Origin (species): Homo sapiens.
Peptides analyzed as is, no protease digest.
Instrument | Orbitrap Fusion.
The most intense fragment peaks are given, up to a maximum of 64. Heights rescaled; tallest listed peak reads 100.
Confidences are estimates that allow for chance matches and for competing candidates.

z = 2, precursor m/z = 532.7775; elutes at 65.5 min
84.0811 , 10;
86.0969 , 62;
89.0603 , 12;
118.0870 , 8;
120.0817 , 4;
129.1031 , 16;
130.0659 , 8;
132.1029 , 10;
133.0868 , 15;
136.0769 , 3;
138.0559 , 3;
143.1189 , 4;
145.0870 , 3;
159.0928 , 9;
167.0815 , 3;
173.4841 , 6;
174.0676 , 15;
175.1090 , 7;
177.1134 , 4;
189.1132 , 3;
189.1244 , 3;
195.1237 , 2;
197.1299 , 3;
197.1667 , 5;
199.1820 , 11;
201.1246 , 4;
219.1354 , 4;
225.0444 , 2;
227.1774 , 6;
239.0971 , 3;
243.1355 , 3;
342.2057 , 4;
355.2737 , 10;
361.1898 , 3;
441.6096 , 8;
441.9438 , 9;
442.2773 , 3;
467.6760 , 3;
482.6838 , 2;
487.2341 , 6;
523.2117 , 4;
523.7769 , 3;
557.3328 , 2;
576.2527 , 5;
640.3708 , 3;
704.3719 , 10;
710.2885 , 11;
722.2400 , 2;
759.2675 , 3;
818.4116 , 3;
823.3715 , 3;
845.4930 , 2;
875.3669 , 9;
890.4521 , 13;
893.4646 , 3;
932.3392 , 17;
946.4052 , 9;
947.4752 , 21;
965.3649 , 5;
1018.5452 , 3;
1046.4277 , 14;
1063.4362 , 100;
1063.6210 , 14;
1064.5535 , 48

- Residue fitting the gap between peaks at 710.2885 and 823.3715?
  The match is leucine or isoleucine (L/I): gap 113.0830, residue mass 113.0841.

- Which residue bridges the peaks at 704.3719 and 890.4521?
  Gap: 186.0802 | Match: tryptophan (W) | Residue mass: 186.0793

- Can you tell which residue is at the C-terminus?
  Valine (V)

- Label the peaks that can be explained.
  86.0969 immonium L/I, 1064.5535 prec, 947.4752 b8, 890.4521 b7, 710.2885 y6, 355.2737 b3, 704.3719 b6, 84.0811 immonium K-NH3, 159.0928 immonium W, 118.0870 y1, 175.1090 y2, 823.3715 y7, 640.3708 b6-CH4SO, 361.1898 y3, 523.7769 prec-H2O(2+), 557.3328 b5

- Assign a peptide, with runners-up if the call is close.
  #1 KIISDM(ox)WGV 99%

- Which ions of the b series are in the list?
  b3, b5, b6, b7 and b8.